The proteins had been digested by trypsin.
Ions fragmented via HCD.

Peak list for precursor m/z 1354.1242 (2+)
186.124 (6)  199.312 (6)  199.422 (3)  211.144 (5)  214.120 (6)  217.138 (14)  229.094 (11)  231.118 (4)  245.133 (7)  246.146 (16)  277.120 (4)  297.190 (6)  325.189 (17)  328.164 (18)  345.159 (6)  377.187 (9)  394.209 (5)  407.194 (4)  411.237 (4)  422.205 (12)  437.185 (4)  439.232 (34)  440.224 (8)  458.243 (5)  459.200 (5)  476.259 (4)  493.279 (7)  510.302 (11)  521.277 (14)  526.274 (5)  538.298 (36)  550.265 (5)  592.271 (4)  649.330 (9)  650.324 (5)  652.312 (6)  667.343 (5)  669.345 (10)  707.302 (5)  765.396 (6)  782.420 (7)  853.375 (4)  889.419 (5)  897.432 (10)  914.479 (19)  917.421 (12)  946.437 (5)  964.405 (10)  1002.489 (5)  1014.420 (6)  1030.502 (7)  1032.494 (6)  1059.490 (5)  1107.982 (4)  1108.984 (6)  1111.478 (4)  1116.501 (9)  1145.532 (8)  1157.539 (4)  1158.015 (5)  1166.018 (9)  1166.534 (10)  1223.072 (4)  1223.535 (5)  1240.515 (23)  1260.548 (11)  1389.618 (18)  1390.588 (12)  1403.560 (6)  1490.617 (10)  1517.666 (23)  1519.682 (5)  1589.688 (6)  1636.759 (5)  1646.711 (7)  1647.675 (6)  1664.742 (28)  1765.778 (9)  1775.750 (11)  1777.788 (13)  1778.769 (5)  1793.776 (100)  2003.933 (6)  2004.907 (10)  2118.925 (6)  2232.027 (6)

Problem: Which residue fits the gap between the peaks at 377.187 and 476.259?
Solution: Gap of 99.072 observed, consistent with residue mass 99.068 for valine (V).

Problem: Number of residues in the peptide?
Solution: 23 amino acid residues.

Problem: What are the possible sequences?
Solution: FGVSYPEHLDDEQFEPLNNVMLN
Estimated confidence: 0.99

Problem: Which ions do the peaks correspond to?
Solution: {"y2": 246.146, "y3": 377.187, "y4": 476.259, "y8": 914.479, "b8": 917.421, "b9": 1030.502, "b10": 1145.532, "b11": 1260.548, "b12": 1389.618, "b13": 1517.666, "b14": 1664.742, "b15": 1793.776, "b17": 2003.933, "b18++": 1059.490, "b19": 2232.027, "b19++": 1116.501, "b20++": 1166.018, "y4-H2O": 458.243, "b14-H2O": 1646.711, "b14-NH3": 1647.675, "b15-H2O": 1775.750, "b19-NH3++": 1107.982, "b20-NH3++": 1157.539, "a8": 889.419, "a15": 1765.778, "internal-PLN": 325.189, "internal-NNV": 328.164, "internal-NVM": 345.159, "internal-GVSY": 407.194, "internal-PLNN": 439.232, "internal-PLNNV": 538.298, "internal-PLNNVM": 669.345, "internal-PEHLDD": 707.302}

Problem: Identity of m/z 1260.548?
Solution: That peak, m/z 1260.548, is b11: the first 11 residues (FGVSYPEHLDD), charge 1+.

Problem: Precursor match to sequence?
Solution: The deviation from the calculated m/z of 1354.1209 is +2.5 ppm.